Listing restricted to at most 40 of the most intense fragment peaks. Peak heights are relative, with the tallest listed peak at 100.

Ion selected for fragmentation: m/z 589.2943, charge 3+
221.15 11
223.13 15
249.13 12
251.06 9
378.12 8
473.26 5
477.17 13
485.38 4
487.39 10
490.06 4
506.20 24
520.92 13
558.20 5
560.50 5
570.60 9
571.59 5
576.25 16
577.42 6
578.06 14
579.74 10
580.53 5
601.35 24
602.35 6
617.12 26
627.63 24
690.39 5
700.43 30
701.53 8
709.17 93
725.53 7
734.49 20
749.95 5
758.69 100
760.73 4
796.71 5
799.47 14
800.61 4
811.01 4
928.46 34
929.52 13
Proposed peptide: SYVYNVAHSLDRGER
Match confidence: 90%
Alternative assignments: nothing close
Calculated monoisotopic mass: 1764.8543 Da | Precursor mass error: +3.8 ppm | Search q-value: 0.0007 | Neutral mass: 1764.861 Da | Order taken from the database: A7-E14
Fragment ions: [(520.92, "y9^2"), (570.60, "y10^2"), (627.63, "y11^2"), (709.17, "y12^2"), (758.69, "y13^2"), (506.20, "y13^3"), (560.50, "y14^3"), (251.06, "b2"), (796.71, "b14^2"), (223.13, "a2")]

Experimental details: Source organism: Magallana gigas. The sample: material: gill mitochondria. Digestion protease: trypsin. The fragmentation method was CID. Expect fragment mass errors of up to 0.5 m/z.